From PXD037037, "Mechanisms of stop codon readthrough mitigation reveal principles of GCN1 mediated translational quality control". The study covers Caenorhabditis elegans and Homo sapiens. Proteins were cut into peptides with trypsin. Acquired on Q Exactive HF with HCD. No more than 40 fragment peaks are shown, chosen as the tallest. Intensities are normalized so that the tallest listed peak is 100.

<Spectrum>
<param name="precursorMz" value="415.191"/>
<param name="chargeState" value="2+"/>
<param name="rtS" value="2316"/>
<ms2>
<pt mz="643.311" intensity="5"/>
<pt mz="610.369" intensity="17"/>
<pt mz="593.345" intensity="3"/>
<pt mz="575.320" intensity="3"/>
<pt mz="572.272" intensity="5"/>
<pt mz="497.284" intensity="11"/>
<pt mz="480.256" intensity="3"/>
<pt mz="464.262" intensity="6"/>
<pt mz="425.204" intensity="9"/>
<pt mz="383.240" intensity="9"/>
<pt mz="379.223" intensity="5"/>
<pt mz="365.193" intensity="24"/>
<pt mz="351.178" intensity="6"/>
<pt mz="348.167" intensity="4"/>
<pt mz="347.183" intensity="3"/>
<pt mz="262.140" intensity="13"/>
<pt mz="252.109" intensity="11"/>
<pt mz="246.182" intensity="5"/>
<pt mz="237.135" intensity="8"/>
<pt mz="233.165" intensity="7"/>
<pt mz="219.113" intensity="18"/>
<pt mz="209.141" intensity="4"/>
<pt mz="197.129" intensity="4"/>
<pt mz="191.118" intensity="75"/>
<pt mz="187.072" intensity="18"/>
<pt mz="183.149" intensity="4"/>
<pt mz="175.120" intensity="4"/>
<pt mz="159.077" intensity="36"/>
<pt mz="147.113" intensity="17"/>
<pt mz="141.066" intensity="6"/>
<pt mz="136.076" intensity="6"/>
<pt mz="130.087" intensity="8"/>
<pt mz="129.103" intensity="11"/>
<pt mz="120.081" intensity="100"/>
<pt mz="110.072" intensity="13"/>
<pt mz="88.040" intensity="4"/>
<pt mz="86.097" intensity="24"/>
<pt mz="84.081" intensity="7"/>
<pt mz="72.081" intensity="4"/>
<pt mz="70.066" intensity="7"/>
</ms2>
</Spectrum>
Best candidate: DAAFYDK
Reliability: very strong
Lower-ranked matches: none
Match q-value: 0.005
Species: Caenorhabditis elegans
Precursor neutral mass: 828.367 Da
Residues whose order the peaks leave open: D1-A2
Identified fragments: 120.081 is F immonium | 191.118 is AF-CO internal | 159.077 is a2 | 219.113 is AF internal | 187.072 is b2 | 147.113 is y1 | 262.140 is y2 | 129.103 is y1-H2O | 425.204 is y3 | 130.087 is y1-NH3 | 84.081 is K-NH3 immonium | 136.076 is Y immonium | 643.311 is y5 | 572.272 is y4 | 88.040 is a1